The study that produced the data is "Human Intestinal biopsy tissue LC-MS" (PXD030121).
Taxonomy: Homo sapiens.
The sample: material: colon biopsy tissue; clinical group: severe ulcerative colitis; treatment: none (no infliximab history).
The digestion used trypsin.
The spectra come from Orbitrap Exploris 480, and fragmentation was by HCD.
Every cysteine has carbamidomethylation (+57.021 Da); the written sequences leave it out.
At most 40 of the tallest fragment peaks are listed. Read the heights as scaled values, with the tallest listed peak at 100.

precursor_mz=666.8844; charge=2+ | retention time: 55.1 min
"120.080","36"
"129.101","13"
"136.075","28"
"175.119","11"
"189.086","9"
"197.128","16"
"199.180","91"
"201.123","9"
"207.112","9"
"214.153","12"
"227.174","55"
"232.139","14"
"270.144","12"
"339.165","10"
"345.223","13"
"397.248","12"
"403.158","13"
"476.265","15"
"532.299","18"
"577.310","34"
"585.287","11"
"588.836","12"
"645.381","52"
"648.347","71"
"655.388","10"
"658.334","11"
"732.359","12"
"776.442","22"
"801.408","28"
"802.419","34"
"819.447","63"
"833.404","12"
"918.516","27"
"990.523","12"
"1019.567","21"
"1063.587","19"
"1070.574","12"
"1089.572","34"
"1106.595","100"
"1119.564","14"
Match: ILSTVK[Carbamyl]ATMLGR - 90%
Modifications: carbamylation on K6; Monoisotopic mass: 1331.7595 Da; Matched intensity: 60%; Bond coverage: 10 of 11; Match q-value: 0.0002; Observed mass: 1331.754 Da; Residues the ladder does not order: none
Fragment annotation:
"120.080","36" [unknown]
"129.101","13" [unknown]
"136.075","28" [unknown]
"175.119","11" [y1]
"189.086","9" [ST internal]
"197.128","16" [unknown]
"199.180","91" [a2]
"201.123","9" [LS internal]
"207.112","9" [unknown]
"214.153","12" [unknown]
"227.174","55" [b2]
"232.139","14" [y2]
"270.144","12" [unknown]
"339.165","10" [unknown]
"345.223","13" [y3]
"397.248","12" [unknown]
"403.158","13" [unknown]
"476.265","15" [y4]
"532.299","18" [unknown]
"577.310","34" [y5]
"585.287","11" [unknown]
"588.836","12" [unknown]
"645.381","52" [unknown]
"648.347","71" [y6]
"655.388","10" [unknown]
"658.334","11" [unknown]
"732.359","12" [unknown]
"776.442","22" [unknown]
"801.408","28" [unknown]
"802.419","34" [y7-NH3]
"819.447","63" [y7]
"833.404","12" [unknown]
"918.516","27" [y8]
"990.523","12" [unknown]
"1019.567","21" [y9]
"1063.587","19" [unknown]
"1070.574","12" [unknown]
"1089.572","34" [y10-NH3]
"1106.595","100" [y10]
"1119.564","14" [unknown]